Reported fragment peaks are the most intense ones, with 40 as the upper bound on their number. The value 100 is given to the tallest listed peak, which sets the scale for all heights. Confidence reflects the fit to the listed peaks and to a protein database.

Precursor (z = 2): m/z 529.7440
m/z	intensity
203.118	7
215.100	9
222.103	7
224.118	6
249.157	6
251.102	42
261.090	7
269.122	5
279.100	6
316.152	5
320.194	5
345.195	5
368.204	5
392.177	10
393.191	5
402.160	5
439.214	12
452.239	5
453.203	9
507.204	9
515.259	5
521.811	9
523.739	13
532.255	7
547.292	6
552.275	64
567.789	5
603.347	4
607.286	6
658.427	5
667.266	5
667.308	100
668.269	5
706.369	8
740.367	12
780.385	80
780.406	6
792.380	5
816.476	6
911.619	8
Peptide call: DYLDVYDR, probability 99%
PTMs: none
Error: +1.7 ppm
Backbone bonds with an ion: 4 of 7
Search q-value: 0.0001
Source protein: Guanine deaminase (CCNA_02699, A0A0H3CCV3)
Order not shown by the fragments: D1-Y2, Y6-R8
Fragment annotation:
667.308  y5
780.385  y6
552.275  y4
251.102  a2
392.177  b3
215.100  int(DV)
453.203  y3
507.204  b4
261.090  b2-H2O
279.100  b2

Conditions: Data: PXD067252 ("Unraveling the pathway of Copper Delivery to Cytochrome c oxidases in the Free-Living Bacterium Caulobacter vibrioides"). Sample: Caulobacter vibrioides NA1000. Digestion: trypsin. The instrument was timsTOF Pro.